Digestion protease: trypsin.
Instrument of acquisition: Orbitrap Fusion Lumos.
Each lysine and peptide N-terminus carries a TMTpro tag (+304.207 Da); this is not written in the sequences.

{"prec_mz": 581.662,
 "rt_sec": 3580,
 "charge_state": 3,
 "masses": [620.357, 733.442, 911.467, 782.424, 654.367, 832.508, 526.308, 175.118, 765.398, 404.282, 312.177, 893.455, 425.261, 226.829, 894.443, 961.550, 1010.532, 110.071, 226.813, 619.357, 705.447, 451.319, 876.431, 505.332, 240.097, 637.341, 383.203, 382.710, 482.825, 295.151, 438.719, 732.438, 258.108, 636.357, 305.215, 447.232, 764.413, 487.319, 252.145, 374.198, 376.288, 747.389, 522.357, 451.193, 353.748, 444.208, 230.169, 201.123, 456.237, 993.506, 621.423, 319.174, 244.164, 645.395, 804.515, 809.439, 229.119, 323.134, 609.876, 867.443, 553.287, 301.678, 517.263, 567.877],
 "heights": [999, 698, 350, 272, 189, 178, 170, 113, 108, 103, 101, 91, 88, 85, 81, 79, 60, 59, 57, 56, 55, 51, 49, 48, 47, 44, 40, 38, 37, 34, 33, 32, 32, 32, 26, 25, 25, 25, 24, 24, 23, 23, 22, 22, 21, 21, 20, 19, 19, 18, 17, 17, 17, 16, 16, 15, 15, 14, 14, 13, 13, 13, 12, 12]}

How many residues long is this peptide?
The peptide is 12 residues long.

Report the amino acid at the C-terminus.
Arginine (R)

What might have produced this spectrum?
VTDLVEQQTLHR, 0.99

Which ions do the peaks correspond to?
175.118: y1
312.177: y2
425.261: y3
526.308: y4
654.367: y5
782.424: y6
911.467: y7
456.237: y7++
1010.532: y8
404.282: b1
505.332: b2
620.357: b3
733.442: b4
832.508: b5
961.550: b6
295.151: y2-NH3
636.357: y5-H2O
637.341: y5-NH3
319.174: y5-NH3++
764.413: y6-H2O
765.398: y6-NH3
382.710: y6-H2O++
383.203: y6-NH3++
893.455: y7-H2O
894.443: y7-NH3
447.232: y7-H2O++
993.506: y8-NH3
487.319: b2-H2O
376.288: a1
705.447: a4
804.515: a5
201.123: int(DL-CO)
229.119: int(DL)
240.097: int(EQ-H2O)
258.108: int(EQ)
110.071: imm(H)
305.215: cleaved tag